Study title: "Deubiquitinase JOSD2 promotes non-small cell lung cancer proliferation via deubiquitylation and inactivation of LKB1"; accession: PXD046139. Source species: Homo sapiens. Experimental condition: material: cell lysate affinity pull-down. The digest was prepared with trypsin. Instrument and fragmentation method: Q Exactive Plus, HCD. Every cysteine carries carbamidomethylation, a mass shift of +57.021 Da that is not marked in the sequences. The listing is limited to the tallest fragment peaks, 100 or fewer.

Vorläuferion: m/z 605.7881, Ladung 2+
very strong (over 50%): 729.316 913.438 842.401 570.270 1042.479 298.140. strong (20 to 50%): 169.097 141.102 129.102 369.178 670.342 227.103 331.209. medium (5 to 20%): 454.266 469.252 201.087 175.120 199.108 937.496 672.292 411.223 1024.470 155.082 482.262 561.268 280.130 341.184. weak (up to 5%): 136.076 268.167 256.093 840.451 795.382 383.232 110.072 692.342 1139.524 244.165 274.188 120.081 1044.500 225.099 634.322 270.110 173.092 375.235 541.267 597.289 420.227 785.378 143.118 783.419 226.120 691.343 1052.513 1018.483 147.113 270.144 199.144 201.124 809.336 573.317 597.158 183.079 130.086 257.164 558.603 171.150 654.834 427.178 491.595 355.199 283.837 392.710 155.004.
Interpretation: APEALGD[Dehydrated]EDGVR (prob. 0.35); APEALGDED[Dehydrated]GVR (prob. 0.30); APEALGDE[Dehydrated]DGVR (prob. 0.25)
Protein: Josephin-2 (JOSD2, Q8TAC2) | Residues: 145-156 | Protein's organism: Homo sapiens
Peak identities (top candidate): y1 = 175.120, y2 = 274.188, y3 = 331.209, y6 = 672.292, y7 = 729.316, y8 = 842.401, y9 = 913.438, y10 = 1042.479, y11 = 1139.524, y11++ = 570.270, b2 = 169.097, b3 = 298.140, b4 = 369.178, b5 = 482.262, y2-NH3 = 257.164, y10-H2O = 1024.470, y11-H2O++ = 561.268, b3-H2O = 280.130, a2 = 141.102, a3 = 270.144, a4 = 341.184, a5 = 454.266, int. EA-CO = 173.092, int. EA-H2O = 183.079, int. PE-CO = 199.108, int. EA = 201.087, int. PE = 227.103, int. PEAL = 411.223